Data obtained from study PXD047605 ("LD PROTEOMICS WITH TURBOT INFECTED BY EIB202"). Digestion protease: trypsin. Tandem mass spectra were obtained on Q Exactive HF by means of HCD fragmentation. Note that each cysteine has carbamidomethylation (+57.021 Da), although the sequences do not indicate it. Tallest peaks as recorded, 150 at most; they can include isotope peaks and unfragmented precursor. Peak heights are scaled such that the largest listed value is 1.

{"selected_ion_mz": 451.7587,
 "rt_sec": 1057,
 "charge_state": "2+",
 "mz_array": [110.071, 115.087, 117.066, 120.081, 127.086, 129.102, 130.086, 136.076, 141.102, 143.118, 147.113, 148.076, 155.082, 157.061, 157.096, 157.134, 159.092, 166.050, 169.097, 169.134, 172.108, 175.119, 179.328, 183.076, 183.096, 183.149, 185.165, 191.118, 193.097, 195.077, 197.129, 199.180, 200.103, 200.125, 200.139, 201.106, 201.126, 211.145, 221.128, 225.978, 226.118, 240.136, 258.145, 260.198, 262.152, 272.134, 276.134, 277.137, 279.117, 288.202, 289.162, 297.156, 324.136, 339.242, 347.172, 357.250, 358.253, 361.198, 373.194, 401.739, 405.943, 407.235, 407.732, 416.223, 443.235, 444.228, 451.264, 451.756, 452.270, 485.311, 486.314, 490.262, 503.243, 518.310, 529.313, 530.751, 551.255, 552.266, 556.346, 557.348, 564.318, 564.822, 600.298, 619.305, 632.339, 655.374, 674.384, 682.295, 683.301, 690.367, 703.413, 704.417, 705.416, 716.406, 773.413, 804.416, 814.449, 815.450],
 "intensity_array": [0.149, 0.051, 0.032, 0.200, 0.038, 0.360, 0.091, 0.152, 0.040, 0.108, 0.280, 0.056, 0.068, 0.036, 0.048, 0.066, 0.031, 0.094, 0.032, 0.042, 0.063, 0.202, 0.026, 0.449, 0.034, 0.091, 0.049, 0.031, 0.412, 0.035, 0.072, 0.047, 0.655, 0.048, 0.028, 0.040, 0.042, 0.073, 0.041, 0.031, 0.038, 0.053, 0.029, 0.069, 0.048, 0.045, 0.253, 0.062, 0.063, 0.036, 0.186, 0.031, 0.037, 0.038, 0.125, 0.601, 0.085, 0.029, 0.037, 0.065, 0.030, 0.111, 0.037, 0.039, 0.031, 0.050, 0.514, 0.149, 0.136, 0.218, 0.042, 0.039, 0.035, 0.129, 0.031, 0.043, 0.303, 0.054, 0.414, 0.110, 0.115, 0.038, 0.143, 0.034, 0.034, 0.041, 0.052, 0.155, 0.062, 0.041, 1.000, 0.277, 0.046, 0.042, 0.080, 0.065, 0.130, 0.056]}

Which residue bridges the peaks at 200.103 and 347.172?
The step is 147.069; phenylalanine (F) has residue mass 147.068 and matches it.

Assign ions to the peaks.
147.113 y1; 260.198 y2; 357.250 y3; 485.311 y5; 556.346 y6; 703.413 y7; 200.103 b2; 347.172 b3; 129.102 y1-H2O; 130.086 y1-NH3; 339.242 y3-H2O; 814.449 y8-NH3; 183.076 b2-NH3; 172.108 a2; 451.756 p^2; 141.102 int. AP-CO; 169.097 int. AP; 183.149 int. PL-CO; 211.145 int. PL; 226.118 int. GAP; 276.134 int. QF; 297.156 int. AGAP; 120.081 Imm-F; 201.106 b2 M+1; 277.137 int. QF M+1; 358.253 y3 M+1; 486.314 y5 M+1; 557.348 y6 M+1; 704.417 y7 M+1; 705.416 y7 M+2; 815.450 y8-NH3 M+1

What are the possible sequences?
AQFAGAPLK - 0.99

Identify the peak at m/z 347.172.
You are looking at b3 at m/z 347.172, which corresponds to the first 3 residues (AQF), charge 1+.

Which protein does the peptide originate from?
Metaxin (LOC118285143, A0A8D3B8Y5), residues 68 to 76.

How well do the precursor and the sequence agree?
+0.8 ppm, based on a calculated m/z of 451.7584.